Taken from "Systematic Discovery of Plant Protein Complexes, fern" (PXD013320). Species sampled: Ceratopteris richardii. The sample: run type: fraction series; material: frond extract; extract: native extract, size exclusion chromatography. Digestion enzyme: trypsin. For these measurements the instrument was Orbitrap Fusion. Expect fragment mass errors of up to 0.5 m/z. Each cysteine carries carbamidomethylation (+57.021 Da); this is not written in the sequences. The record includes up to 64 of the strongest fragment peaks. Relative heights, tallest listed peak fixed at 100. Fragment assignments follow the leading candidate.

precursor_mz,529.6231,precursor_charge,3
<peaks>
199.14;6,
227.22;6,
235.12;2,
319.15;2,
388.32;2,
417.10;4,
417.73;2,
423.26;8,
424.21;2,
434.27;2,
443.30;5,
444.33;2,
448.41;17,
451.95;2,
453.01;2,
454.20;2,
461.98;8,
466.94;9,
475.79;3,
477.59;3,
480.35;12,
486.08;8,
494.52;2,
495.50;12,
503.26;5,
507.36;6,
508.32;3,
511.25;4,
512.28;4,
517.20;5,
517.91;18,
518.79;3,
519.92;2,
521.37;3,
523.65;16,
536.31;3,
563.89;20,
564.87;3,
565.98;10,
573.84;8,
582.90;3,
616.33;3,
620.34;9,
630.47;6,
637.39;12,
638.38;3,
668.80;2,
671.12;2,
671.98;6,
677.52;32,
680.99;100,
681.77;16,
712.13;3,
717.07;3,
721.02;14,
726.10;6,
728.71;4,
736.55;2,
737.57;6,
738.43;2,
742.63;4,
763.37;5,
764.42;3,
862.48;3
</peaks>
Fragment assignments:
b2+: 227.22
y3+: 423.26
y3+ iso1: 424.21
b9-H2O++: 466.94
b9++: 475.79
p-H2O+++: 523.65
y4+: 536.31
y10++: 565.98
b11-H2O++: 573.84
b11++: 582.90
y5-NH3+: 620.34
y11++: 630.47
y5+: 637.39
y5+ iso1: 638.38
y12++: 680.99
y6+: 736.55
y13++: 737.57
Putative peptide: LLTEAGHEVTLFTR
Conf.: near certain, 99%
Mods: none | Theoretical neutral mass: 1585.8464 Da | Error: +0.7 ppm | Share of listed intensity explained: 43% | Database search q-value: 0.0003 | From protein: NAD-dependent epimerase/dehydratase domain-containing protein (KP509_11G048000, A0A8T2TU57) | Location: 92-105 | Measured neutral mass: 1585.847 Da | Residues the ladder does not order: A5-E8, F12-R14